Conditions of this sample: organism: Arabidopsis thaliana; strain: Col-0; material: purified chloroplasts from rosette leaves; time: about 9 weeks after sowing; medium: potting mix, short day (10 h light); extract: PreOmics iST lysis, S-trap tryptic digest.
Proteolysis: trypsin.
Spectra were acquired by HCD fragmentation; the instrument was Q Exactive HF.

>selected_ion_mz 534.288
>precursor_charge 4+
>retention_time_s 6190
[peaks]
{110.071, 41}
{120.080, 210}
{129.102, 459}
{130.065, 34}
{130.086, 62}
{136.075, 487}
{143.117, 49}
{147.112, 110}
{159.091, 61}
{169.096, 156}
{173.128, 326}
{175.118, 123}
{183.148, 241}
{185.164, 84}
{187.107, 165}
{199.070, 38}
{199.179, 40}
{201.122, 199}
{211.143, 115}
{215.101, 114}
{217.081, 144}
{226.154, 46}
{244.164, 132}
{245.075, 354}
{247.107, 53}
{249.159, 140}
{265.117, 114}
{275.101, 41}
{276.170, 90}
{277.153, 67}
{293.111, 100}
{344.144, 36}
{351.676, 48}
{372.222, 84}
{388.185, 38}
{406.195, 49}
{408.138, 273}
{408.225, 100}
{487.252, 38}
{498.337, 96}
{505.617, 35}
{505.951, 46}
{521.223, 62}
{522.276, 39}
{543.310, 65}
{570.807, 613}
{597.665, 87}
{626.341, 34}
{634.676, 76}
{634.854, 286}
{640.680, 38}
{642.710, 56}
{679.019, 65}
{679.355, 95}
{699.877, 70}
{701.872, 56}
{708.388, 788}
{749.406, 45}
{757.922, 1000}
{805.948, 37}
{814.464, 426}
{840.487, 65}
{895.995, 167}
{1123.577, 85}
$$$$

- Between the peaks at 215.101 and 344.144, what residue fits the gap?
  The gap is 129.043, which matches glutamate (E), residue mass 129.043.

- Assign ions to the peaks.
  175.12 -> y1, 408.23 -> y6(2+), 522.28 -> y8(2+), 570.81 -> y9(2+), 634.85 -> y10(2+), 708.39 -> y11(2+), 757.92 -> y12(2+), 505.62 -> y12(3+), 814.46 -> y13(2+), 543.31 -> y13(3+), 896.00 -> y14(2+), 597.67 -> y14(3+), 640.68 -> y15(3+), 679.02 -> y16(3+), 215.10 -> b2, 344.14 -> b3, 1123.58 -> y9-17, 626.34 -> y10-17(2+), 699.88 -> y11-17(2+), 749.41 -> y12-17(2+), 805.95 -> y13-17(2+), 187.11 -> a2, 183.15 -> PL-28 internal, 211.14 -> PL internal, 217.08 -> DE-28 internal, 226.15 -> KP internal, 245.08 -> DE internal, 249.16 -> YI-28 internal, 265.12 -> EY-28 internal, 275.10 -> EY-18 internal, 276.17 -> FK internal, 277.15 -> YI internal, 293.11 -> EY internal, 388.19 -> EYI-18 internal, 406.20 -> EYI internal, 408.14 -> DEY internal, 521.22 -> DEYI internal, 120.08 -> immonium F, 136.08 -> immonium Y, 505.95 -> y12(3+)+i, 679.36 -> y16(3+)+i

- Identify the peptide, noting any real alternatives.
  - VDEYIVFKPLDREQINR, probability 0.99

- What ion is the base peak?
  Peak m/z 757.922 -> y12(2+): the last 12 residues (VFKPLDREQINR), charge 2+.

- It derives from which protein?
  Chaperone protein ClpB3, chloroplastic (CLPB3, Q9LF37, Arabidopsis thaliana), residues 841 to 857; the same sequence is also encoded elsewhere (other genes: 1).